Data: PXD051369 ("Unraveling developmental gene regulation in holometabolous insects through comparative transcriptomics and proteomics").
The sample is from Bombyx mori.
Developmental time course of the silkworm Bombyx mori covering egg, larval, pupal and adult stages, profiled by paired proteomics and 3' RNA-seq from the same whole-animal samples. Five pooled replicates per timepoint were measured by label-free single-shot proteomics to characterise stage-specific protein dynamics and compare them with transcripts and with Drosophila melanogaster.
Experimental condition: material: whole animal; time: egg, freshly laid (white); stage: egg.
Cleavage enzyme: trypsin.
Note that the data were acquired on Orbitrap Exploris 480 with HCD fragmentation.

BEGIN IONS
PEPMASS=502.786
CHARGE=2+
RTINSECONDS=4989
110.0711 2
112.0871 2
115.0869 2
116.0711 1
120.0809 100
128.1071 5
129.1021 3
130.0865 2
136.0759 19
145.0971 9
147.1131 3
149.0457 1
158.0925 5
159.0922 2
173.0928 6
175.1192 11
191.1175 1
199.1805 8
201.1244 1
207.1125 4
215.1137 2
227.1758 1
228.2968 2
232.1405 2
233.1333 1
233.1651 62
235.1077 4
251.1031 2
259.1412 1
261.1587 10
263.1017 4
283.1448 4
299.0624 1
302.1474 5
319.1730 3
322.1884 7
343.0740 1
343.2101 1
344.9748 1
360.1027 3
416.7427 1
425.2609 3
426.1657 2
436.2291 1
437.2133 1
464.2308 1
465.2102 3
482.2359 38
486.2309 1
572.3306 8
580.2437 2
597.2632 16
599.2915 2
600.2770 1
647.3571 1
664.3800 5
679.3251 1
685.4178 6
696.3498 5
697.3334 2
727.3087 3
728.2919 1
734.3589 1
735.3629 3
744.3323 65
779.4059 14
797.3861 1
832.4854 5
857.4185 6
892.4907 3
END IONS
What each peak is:
Imm-H: 110.07
Imm-R-NH3: 112.09
Imm-F: 120.08
a(2): 145.10
y(1)-NH3: 158.09
b(2): 173.09
y(1): 175.12
b(3)-H2O: 302.15
y(5)++: 343.21
y(6)++: 416.74
y(3): 425.26
y(4): 572.33
y(5): 685.42
y(6): 832.49
Plausible peptides:
1) TAFLFHLR (0.98)
Molecular formula: C49H73N13O10 | Monoisotopic mass: 1003.5603 Da | Share of listed intensity explained: 32% | Protein's organism: Bombyx mori